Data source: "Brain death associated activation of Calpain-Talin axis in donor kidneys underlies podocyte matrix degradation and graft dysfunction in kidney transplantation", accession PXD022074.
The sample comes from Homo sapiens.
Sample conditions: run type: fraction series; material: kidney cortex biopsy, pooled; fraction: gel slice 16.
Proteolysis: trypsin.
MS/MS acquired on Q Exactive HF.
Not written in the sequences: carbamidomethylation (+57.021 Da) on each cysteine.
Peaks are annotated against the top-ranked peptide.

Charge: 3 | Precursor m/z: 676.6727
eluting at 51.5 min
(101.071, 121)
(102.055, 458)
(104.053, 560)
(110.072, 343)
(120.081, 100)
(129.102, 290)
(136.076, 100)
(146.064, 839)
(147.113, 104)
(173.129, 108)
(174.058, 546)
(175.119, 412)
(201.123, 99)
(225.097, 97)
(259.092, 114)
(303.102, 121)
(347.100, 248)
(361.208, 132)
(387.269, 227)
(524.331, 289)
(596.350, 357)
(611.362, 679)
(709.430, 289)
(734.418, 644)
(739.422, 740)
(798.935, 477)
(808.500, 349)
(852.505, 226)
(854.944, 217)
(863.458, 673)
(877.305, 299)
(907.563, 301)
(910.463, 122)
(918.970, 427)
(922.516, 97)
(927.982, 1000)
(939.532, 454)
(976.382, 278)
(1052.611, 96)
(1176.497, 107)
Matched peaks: 175.119 -> y1; 387.269 -> y3; 524.331 -> y4; 611.362 -> y5; 739.422 -> y6; 852.505 -> y7; 939.532 -> y8; 1052.611 -> y9; 734.418 -> y12++; 798.935 -> y13++; 863.458 -> y14++; 927.982 -> y15++; 174.058 -> b1; 303.102 -> b2; 877.305 -> b6; 976.382 -> b7; 1176.497 -> b9; 361.208 -> y6-H2O++; 922.516 -> y8-NH3; 854.944 -> y14-NH3++; 918.970 -> y15-H2O++; 146.064 -> a1; 173.129 -> int(LS-CO); 201.123 -> int(LS); 225.097 -> int(SH); 259.092 -> int(EE); 101.071 -> imm. Q; 102.055 -> imm. E; 104.053 -> imm. M; 110.072 -> imm. H
Shortlist:
  (ac)-MEEECRVLSIQSHVIR, probability 99%
Mods: acetylation on the N-terminus | Chemical formula: C84H142N26O28S2 | Precursor error: +1.7 ppm | Observed mass: 2026.996 Da